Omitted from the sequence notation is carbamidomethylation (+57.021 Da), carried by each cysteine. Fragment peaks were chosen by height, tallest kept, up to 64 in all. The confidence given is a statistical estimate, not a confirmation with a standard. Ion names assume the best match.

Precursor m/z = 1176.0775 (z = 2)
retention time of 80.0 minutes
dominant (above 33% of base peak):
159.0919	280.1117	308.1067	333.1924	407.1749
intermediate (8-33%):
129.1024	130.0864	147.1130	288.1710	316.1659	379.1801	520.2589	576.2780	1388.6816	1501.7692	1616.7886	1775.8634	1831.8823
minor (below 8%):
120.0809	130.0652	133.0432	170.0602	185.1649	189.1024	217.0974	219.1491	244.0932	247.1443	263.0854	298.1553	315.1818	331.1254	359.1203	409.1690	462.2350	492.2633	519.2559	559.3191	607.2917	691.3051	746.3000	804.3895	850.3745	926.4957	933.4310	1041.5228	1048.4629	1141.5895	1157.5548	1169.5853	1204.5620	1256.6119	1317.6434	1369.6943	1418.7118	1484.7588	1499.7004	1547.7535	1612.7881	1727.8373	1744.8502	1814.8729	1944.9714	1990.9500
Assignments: 120.0809 imm F | 129.1024 y1-H2O | 130.0864 y1-NH3 | 133.0432 a1 | 147.1130 y1 | 159.0919 imm W | 219.1491 int FV-CO | 244.0932 int QD | 247.1443 int FV | 280.1117 a2 | 308.1067 b2 | 315.1818 y2-H2O | 316.1659 y2-NH3 | 331.1254 int SQD | 333.1924 y2 | 359.1203 int DGGE | 379.1801 a3 | 407.1749 b3 | 462.2350 y3 | 492.2633 a4 | 519.2559 y4 | 520.2589 b4 | 576.2780 y5 | 607.2917 b5 | 691.3051 y6 | 804.3895 y7 | 850.3745 b7 | 933.4310 y8 | 1048.4629 y9 | 1204.5620 y10 | 1317.6434 y11 | 1388.6816 y12 | 1418.7118 b12 | 1501.7692 y13 | 1547.7535 b13 | 1616.7886 y14 | 1727.8373 y15-NH3 | 1744.8502 y15 | 1775.8634 b15 | 1814.8729 b16-H2O | 1831.8823 y16 | 1944.9714 y17
Proposed sequence: CFVLSQDLAIRDELDGGEWK
ID confidence: near certain, 99%
Formula: C103H159N27O34S | Theoretical neutral mass: 2350.1263 Da | Protein match: Integrin alpha-7 (ITGA7, Q13683) | Observed mass: 2350.140 Da | Order not fixed by the main ion series: C1-F2

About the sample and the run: Organism of origin: Homo sapiens. Experimental condition: clinical group: histologically normal; time: adult; material: rectum; extract: basic reversed-phase peptide fractionation; method: basic reversed-phase fractionation, LTQ Orbitrap Elite; fraction: 14. The peptides come from proteins digested with trypsin. Fragmentation technique: HCD.